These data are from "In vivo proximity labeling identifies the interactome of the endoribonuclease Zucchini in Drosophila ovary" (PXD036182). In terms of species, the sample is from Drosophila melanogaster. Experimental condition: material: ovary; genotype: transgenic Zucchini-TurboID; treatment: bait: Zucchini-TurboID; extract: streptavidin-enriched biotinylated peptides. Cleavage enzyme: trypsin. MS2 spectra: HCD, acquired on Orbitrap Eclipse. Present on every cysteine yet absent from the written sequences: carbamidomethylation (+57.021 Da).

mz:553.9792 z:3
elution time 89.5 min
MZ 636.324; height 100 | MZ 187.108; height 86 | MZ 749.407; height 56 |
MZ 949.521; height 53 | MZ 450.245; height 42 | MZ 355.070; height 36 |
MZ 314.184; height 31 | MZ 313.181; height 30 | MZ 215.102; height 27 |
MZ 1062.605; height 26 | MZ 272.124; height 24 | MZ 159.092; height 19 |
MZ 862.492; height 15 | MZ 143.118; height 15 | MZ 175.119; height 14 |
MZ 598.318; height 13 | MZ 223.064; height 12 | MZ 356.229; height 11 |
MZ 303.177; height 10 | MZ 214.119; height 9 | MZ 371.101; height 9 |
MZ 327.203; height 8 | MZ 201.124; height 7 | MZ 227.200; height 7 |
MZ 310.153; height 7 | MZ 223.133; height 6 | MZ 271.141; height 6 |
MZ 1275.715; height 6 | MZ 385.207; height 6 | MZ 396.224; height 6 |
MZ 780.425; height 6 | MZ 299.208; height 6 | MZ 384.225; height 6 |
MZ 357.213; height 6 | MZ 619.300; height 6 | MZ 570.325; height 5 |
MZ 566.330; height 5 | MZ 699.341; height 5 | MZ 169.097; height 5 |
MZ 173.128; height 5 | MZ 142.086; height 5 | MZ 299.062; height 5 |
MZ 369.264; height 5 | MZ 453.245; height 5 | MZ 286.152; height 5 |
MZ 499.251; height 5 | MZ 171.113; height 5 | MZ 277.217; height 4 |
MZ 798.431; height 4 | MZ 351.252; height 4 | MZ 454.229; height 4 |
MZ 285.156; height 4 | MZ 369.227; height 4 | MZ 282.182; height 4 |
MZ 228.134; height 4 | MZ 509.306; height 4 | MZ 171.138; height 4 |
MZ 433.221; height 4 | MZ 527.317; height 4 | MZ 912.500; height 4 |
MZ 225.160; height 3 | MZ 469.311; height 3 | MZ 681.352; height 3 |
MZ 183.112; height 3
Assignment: DVGIGGVISLLWFQR, probability 99%
PTMs: none
Molecular formula: C78H122N20O20
Calculated monoisotopic mass: 1658.9144 Da
Mass error: +0.8 ppm
Share of listed intensity explained: 71%
Backbone bonds with an ion: 12 of 14
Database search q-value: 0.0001
Residues the ladder does not order: D1-V2
Fragment assignments: 636.32 is y4, 187.11 is a2, 749.41 is y5, 949.52 is y7, 450.25 is y3, 215.10 is b2, 1062.61 is y8, 272.12 is b3, 159.09 is Imm-W, 862.49 is y6, 143.12 is internal GI-CO, 175.12 is y1, 598.32 is b7, 303.18 is y2, 214.12 is internal GGV, 327.20 is internal VGIG, 201.12 is internal IS, 310.15 is y4-NH3 2+, 1275.72 is y11, 385.21 is b4, 780.43 is b9-H2O, 357.21 is a4, 619.30 is y4-NH3, 570.33 is a7, 173.13 is internal IS-CO, 286.15 is y2-NH3, 499.25 is b6, 171.11 is internal GI, 798.43 is b9, 285.16 is internal GIGG, 228.13 is internal GIG, 433.22 is y3-NH3, 183.11 is internal IS-H2O